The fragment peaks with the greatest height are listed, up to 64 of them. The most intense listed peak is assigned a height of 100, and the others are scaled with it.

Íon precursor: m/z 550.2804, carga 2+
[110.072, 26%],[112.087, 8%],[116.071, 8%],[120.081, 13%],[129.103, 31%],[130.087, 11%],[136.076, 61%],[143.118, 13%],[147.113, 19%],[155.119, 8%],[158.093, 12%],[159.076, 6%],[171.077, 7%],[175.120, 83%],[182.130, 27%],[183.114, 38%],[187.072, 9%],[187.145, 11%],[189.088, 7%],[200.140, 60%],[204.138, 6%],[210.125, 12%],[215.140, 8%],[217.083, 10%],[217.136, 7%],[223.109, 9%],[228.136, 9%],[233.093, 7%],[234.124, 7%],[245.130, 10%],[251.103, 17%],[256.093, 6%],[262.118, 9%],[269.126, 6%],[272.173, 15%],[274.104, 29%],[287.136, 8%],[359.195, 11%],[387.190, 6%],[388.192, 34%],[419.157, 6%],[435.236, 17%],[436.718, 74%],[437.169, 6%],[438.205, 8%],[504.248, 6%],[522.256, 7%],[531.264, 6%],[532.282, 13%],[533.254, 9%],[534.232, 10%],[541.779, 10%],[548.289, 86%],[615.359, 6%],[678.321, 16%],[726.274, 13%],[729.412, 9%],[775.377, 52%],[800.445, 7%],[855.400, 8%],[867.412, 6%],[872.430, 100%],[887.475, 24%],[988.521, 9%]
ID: QVPPNEPYR [almost certain, 99%]
Elemental formula: C49H74N14O15; Calculated mass: 1098.5458 Da; Precursor error: +0.4 ppm; Backbone bonds with an ion: 5 of 8; Observed mass: 1098.546 Da; Order taken from the database: Q1-V2, N5-E6, P7-Y8
Peak assignments:
m/z 112.09: R-17 immonium
m/z 136.08: Y immonium
m/z 158.09: y1-17
m/z 175.12: y1
m/z 200.14: a2
m/z 210.13: b2-18
m/z 228.14: b2
m/z 388.19: y6^2
m/z 435.24: y3
m/z 436.72: y7^2
m/z 678.32: y5
m/z 775.38: y6
m/z 855.40: y7-17
m/z 872.43: y7

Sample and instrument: Proteolytic enzyme: trypsin. Peptides were fragmented with HCD.